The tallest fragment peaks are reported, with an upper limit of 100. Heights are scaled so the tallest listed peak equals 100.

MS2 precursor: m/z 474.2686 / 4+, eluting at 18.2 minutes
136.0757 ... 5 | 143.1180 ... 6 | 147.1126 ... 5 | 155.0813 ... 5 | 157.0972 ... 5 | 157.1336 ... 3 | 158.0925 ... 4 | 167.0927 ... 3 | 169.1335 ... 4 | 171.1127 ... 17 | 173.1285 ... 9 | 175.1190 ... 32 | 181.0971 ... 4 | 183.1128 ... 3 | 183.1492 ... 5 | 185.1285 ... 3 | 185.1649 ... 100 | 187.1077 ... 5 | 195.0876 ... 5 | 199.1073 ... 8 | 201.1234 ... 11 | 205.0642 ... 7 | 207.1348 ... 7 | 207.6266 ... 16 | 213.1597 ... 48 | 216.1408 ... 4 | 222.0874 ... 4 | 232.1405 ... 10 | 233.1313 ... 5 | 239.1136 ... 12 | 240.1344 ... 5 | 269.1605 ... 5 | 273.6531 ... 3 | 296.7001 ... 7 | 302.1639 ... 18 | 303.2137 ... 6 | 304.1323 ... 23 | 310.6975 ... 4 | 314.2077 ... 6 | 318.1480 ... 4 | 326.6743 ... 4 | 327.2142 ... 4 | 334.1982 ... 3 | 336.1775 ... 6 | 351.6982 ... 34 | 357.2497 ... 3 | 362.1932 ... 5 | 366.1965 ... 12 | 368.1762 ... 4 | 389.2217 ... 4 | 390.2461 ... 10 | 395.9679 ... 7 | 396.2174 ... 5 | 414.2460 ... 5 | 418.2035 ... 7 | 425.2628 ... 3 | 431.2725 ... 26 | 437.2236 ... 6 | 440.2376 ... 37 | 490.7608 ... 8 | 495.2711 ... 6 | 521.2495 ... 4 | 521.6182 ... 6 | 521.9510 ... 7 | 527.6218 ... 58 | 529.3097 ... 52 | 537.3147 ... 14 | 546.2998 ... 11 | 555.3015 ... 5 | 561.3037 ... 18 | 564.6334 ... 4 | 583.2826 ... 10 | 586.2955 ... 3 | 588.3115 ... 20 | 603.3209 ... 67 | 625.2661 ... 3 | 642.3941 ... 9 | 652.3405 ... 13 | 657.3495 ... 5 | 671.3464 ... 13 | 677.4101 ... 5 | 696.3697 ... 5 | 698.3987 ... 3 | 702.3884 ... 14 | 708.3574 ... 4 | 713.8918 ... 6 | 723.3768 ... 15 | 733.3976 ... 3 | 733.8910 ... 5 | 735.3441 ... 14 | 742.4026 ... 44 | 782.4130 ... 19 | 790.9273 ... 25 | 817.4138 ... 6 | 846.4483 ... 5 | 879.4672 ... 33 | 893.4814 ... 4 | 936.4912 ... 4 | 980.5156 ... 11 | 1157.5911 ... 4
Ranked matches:
- LVTPGIRPVGSDVGDQKR [secure]
Molecular formula: C81H140N26O26
Error: +1.1 ppm
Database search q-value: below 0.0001
Protein's organism: Aliivibrio salmonicida
Precursor neutral mass: 1893.045 Da
Fragment ions:
143.1180,GI-CO internal
155.0813,PG internal
157.0972,VG internal
158.0925,y1-NH3
171.1127,GI internal
173.1285,VT-CO internal
175.1190,y1
181.0971,TP-H2O internal
183.1128,VT-H2O internal
185.1649,a2
199.1073,TP internal
201.1234,VT internal
207.6266,y3-NH3(2+)
213.1597,b2
216.1408,y3(2+)
273.6531,y4(2+)
302.1639,y5(2+)
303.2137,y2
314.2077,b3
327.2142,GIR internal
351.6982,y6(2+)
395.9679,y15(4+)
396.2174,y15(4+) iso1
414.2460,y3-NH3
431.2725,y3
495.2711,y14(3+)
527.6218,y15(3+)
546.2998,y4
561.3037,y16(3+)
586.2955,y5-NH3
603.3209,y5
657.3495,y12(2+)
702.3884,y6
713.8918,y13(2+)
733.3976,y14-H2O(2+)
733.8910,y14-NH3(2+)
742.4026,y14(2+)
782.4130,y15-NH3(2+)
790.9273,y15(2+)
817.4138,y7
1157.5911,y11
Apparently also in the isolation window: THSSLGLADFSKR, charge 3, m/z 473.58; its peaks: b2 239.1136, y3 390.2461, y4 537.3147, b6 583.2826, y5 652.3405, b7 696.3697, y6 723.3768, y8 893.4814

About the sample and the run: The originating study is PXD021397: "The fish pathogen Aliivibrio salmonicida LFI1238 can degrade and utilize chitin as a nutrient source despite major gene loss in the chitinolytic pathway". Origin (species): Aliivibrio salmonicida LFI1238. Conditions of this sample: strain: LFI1238; medium: minimal medium with 1% beta-chitin as sole carbon source; time: mid-exponential phase. The peptides result from digestion with trypsin. Fragmentation was carried out by HCD, with Q Exactive as the instrument.